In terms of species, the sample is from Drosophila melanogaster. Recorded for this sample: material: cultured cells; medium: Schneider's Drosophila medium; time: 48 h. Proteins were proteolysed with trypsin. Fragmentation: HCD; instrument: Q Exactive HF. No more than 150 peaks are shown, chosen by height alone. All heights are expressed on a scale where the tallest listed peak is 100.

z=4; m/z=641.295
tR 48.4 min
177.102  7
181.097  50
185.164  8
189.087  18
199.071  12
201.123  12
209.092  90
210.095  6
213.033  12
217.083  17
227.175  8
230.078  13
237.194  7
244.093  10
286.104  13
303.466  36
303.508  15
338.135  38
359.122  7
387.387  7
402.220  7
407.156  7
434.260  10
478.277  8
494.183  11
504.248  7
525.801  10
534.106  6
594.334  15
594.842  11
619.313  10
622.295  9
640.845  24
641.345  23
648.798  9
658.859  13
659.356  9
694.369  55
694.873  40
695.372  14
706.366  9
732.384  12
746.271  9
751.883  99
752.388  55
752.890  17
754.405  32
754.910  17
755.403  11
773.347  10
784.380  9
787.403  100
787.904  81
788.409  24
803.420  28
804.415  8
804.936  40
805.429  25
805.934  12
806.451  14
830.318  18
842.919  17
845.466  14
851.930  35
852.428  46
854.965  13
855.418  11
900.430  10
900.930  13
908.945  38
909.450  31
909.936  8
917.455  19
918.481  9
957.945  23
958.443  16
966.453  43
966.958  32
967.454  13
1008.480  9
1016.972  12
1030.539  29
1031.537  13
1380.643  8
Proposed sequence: EPESSTDNEADAEHFREALSSLK
Probability correct: 99%
Lower-ranked matches: none
Mods: none; Cleavages seen: 12 of 22; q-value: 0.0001; Neutral mass: 2561.151 Da; Order not fixed by the main ion series: E1-S5, R16-L19, S20-K23
Matched peaks:
m/z 189.09: int ST
m/z 199.07: int ES-H2O
m/z 201.12: int LS
m/z 209.09: b2-H2O+
m/z 210.10: b2-H2O+ isotope
m/z 217.08: int ES
m/z 230.08: int DN
m/z 244.09: int NE
m/z 338.14: b3-H2O+
m/z 359.12: int DNE
m/z 434.26: y4+
m/z 525.80: y9++
m/z 594.33: y10++
m/z 658.86: y11++
m/z 659.36: y11++ isotope
m/z 694.37: y12++
m/z 694.87: y12++ isotope
m/z 695.37: y12++ 2nd isotope
m/z 746.27: b7+
m/z 751.88: y13++
m/z 752.39: y13++ isotope
m/z 752.89: y13++ 2nd isotope
m/z 787.40: y14++
m/z 787.90: y14++ isotope
m/z 788.41: y14++ 2nd isotope
m/z 830.32: b15++
m/z 842.92: y15-H2O++
m/z 851.93: y15++
m/z 852.43: y15++ isotope
m/z 900.43: y16-NH3++
m/z 900.93: y16-NH3++ isotope
m/z 908.95: y16++
m/z 909.45: y16++ isotope
m/z 957.95: y17-NH3++
m/z 958.44: y17-NH3++ isotope
m/z 966.45: y17++
m/z 966.96: y17++ isotope
m/z 967.45: y17++ 2nd isotope
m/z 1008.48: y18-NH3++
m/z 1016.97: y18++